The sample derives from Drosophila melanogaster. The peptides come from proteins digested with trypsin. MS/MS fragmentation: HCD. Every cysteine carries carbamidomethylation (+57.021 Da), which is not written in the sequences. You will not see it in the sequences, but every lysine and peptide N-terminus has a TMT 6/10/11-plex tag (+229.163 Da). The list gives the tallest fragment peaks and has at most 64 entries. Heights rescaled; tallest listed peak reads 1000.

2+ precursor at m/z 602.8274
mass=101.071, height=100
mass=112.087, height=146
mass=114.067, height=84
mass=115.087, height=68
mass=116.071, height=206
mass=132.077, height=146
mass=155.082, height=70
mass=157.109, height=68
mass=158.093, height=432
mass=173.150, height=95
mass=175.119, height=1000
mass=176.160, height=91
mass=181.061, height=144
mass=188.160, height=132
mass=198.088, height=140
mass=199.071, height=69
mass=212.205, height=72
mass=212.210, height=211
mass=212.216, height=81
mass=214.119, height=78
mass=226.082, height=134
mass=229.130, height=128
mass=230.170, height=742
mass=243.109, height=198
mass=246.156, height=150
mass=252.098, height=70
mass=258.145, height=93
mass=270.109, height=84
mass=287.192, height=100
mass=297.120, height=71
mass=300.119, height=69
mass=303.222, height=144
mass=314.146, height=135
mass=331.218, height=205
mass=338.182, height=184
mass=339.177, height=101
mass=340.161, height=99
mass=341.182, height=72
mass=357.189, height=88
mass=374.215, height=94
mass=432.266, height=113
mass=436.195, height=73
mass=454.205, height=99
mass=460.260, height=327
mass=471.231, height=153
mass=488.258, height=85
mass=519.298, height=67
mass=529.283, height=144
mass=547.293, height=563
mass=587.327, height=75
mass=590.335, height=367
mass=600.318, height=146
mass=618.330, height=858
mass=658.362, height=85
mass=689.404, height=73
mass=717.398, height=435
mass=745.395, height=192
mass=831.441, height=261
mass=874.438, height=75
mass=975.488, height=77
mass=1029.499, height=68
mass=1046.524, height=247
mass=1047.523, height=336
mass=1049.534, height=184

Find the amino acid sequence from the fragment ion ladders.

The precursor at m/z 602.8274, charge 2+, has a neutral mass of 1203.640 Da.

Beginning at water plus a proton (19.018), read the y ions from the C-terminus:
y1 175.119: +156.101 = R
y2 246.156: +71.037 = A
y3 374.215: +128.059 = Q
y4 488.258: +114.043 = N
y5 587.327: +99.069 = V
y6 658.362: +71.035 = A
y7 745.395: +87.033 = S
y8 874.438: +129.043 = E
From the final y ion to the full peptide (MH+): 330.21 = T with the terminal +229.16

Beginning at a proton (1.007), read the b ions from the N-terminus:
b1 331.218: +330.211 = T with the terminal +229.16
b2 460.260: +129.042 = E
b3 547.293: +87.033 = S
b4 618.330: +71.037 = A
b5 717.398: +99.068 = V
b6 831.441: +114.043 = N
From the last b ion to the whole peptide (MH+, less water): 355.20 = a gap that this step does not resolve

The spectrum matches TESAVNQAR, whose calculated mass is 1203.641 Da.

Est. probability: 99%
Ions assigned:
ion	m/z
imm. Q	101.071
imm. R-NH3	112.087
y1-H2O	157.109
y1-NH3	158.093
y1	175.119
internal VN	214.119
y2-NH3	229.130
intact tag	230.170
internal NQ	243.109
y2	246.156
internal SAV	258.145
a1	303.222
internal NQA	314.146
b1	331.218
y3-NH3	357.189
y3	374.215
a2	432.266
b2	460.260
y4-NH3	471.231
y4	488.258
a3	519.298
b3-H2O	529.283
b3	547.293
y5	587.327
a4	590.335
b4-H2O	600.318
b4	618.330
y6	658.362
a5	689.404
b5	717.398
y7	745.395
b6	831.441
y8	874.438